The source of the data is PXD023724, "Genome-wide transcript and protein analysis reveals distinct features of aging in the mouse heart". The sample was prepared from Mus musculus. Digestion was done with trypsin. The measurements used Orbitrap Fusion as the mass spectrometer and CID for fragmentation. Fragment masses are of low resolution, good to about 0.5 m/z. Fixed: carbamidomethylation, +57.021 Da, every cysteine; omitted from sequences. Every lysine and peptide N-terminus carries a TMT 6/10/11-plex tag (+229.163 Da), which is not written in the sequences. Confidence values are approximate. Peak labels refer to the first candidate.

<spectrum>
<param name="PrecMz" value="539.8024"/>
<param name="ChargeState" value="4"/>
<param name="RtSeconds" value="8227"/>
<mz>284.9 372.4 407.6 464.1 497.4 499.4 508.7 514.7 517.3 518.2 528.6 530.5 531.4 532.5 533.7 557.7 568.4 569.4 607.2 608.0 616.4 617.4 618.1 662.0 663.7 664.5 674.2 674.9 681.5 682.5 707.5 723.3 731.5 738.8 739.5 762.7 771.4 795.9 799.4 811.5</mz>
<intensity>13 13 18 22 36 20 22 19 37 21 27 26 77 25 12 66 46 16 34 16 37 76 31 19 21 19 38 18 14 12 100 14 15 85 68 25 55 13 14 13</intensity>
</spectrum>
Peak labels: 497.4 y4+, 568.4 y5+, 284.9 y5++, 681.5 y6+, 557.7 y10++, 607.2 y11++, 663.7 y12++, 517.3 b3+, 616.4 b4+, 738.8 b12++, 499.4 b3-H2O+, 569.4 y5+ iso1
Hits:
#1 ISSVQSIVPALEIANAHR + a sodium ion in place of a proton (+21.982 Da) (site open)	90%
Protein: 60 kDa heat shock protein, mitochondrial (Hspd1, P63038) | Position in protein: 251-268 | Protein's organism: Mus musculus | Measured neutral mass: 2155.180 Da